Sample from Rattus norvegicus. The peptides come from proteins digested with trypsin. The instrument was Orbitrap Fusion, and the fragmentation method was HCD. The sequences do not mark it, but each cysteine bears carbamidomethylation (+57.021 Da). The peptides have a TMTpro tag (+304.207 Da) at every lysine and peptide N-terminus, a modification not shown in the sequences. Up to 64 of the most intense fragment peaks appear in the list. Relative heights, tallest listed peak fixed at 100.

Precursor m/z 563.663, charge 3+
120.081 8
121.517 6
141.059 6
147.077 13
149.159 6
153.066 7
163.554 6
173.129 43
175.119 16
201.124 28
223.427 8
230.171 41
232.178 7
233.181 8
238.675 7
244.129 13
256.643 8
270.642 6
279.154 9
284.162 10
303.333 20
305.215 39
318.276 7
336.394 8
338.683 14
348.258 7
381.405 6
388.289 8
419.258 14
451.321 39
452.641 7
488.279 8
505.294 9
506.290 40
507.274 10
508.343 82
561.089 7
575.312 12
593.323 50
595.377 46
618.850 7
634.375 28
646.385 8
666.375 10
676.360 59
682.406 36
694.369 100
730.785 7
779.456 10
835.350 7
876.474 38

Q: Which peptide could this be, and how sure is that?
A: NSSTISLSSGK (99%)

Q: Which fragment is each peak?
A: 451.32 (y1), 508.34 (y2), 595.38 (y3), 682.41 (y4), 419.26 (b1), 506.29 (b2), 593.32 (b3), 694.37 (b4), 488.28 (b2-H2O), 575.31 (b3-H2O), 676.36 (b4-H2O), 876.47 (b6-H2O), 666.38 (a4), 173.13 (int(IS-CO)), 201.12 (int(IS)), 305.22 (cleaved tag)

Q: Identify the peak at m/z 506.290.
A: The peak at m/z 506.290 belongs to b2, i.e. the first 2 residues (NS), charge 1+.

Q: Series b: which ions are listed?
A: b1, b2, b3 and b4.